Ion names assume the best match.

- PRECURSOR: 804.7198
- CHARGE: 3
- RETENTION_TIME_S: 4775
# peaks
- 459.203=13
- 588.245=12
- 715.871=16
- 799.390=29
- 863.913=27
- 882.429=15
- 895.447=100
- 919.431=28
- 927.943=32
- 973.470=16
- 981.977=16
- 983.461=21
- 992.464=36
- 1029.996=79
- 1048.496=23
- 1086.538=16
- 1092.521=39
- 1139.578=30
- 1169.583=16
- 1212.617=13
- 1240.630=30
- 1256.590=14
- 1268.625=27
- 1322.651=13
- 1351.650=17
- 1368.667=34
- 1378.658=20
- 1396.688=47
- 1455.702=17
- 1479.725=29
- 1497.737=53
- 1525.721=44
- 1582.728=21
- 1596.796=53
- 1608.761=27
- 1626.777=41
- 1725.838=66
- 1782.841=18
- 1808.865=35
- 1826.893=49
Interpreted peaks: 459.203 is y4; 588.245 is y5 +E; 1212.617 is y10; 1455.702 is y12 +NE; 799.390 is y14++ +AA; 863.913 is y15++ +E; 927.943 is y16++ +Q; 992.464 is y17++ +E; 1092.521 is y19++ +SL; 1725.838 is b15; 919.431 is y16-NH3++; 983.461 is y17-H2O++
Best match: VESLEQEAANERQQLVETHMA (0.99)
Mods: none; Chemical formula: C99H162N30O38S; Error: -0.5 ppm; Share of listed intensity explained: 27%; Bonds covered: 10 of 20

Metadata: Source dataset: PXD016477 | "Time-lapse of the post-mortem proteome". The sample was taken from Mus musculus. Proteolytic enzyme: trypsin. The instrument was Q Exactive.